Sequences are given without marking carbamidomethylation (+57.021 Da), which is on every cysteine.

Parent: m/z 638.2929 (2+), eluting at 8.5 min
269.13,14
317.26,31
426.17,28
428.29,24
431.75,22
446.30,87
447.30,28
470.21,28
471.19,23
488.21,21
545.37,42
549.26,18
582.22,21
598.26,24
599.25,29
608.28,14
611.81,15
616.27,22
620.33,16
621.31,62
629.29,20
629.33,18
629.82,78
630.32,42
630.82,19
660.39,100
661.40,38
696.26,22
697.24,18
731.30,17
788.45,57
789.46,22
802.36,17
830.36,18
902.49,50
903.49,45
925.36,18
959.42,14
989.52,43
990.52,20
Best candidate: DGNSNQDVEIGK
Certainty: near certain
Mods: none | Theoretical neutral mass: 1274.5739 Da | Error: -2.1 ppm | Share of listed intensity explained: 62% | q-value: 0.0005 | From protein: Vacuolar transporter chaperone 3 complex subunit 3 (VTC3, Q02725) | Location: 271-282 | Species: Saccharomyces cerevisiae | Order taken from the database: D1-N3, I10-K12
Peak labels:
y6+	660.39
y4+	446.30
y7+	788.45
y8+	902.49
y9+	989.52
y5+	545.37
y6+ isotope	661.40
y3+	317.26
b6-NH3+	599.25
b5-H2O+	470.21
y4+ isotope	447.30
y4-H2O+	428.29
b6-H2O+	598.26
y7+ isotope	789.46
b6+	616.27
b5+	488.21
precursor-H2O++	629.29
y9+ isotope	990.52
b8+	830.36
a8+	802.36
b7+	731.30
b3-H2O+	269.13
b9+	959.42

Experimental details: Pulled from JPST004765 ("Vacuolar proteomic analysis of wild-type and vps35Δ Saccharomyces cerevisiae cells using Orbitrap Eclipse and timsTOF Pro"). The sample comes from Saccharomyces cerevisiae. Experimental condition: strain: BY4741; material: isolated vacuoles; genotype: vps35 deletion; time: stationary phase. Proteolysis was carried out with trypsin. Fragment tolerance: 0.5 m/z.